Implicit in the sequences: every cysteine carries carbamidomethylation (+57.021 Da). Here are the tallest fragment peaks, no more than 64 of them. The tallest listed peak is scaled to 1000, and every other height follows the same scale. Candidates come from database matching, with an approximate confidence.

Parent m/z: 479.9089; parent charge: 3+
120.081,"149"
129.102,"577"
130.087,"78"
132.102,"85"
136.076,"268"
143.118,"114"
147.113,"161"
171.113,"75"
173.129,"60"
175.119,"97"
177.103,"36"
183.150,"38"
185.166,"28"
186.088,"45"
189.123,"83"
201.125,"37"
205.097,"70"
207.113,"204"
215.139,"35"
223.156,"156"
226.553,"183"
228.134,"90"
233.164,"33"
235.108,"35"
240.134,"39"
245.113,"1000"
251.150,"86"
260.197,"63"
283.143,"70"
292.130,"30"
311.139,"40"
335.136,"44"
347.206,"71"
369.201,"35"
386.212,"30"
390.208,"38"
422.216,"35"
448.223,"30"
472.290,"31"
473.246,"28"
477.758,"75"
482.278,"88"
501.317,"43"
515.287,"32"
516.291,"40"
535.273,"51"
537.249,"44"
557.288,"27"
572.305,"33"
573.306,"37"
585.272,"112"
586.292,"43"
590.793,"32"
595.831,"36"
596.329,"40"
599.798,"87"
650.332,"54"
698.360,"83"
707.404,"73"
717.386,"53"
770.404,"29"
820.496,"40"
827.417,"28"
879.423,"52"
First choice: [Gln->pyro-Glu]-QKEDYYRPLSR
ID confidence: 0.90
PTMs: cyclisation to pyroglutamate on the N-terminus; Theoretical neutral mass: 1436.7048 Da; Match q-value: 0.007; Source protein: CRISPR system single-strand-specific deoxyribonuclease Cas10/Csm1 (subtype III-A) (Ferpe_1554, H9UDM8); Location: 140-150; Neutral mass: 1436.705 Da; Order taken from the database: Q1-K2, Y5-R7, P8-S10
Peak identities:
y1: 175.12
y4: 472.29
y7++: 477.76
y8++: 535.27
y9++: 599.80
b2: 240.13
y4-NH3++: 228.13
y9-H2O++: 590.79
Y immonium: 136.08
Probably mixed in: HIGNYLLK (2+, m/z 479.28): y1 147.11, b2 251.15, y2 260.20, b4 422.22, b6 698.36, y6 707.40, y7 820.50

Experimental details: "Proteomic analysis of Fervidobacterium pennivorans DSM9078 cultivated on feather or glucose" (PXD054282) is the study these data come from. The sample is from Fervidobacterium pennivorans DSM 9078. Recorded for this sample: strain: DSM 9078; genome: CP003260. The peptides result from digestion with trypsin. Mass spectrometer: Orbitrap Exploris 480.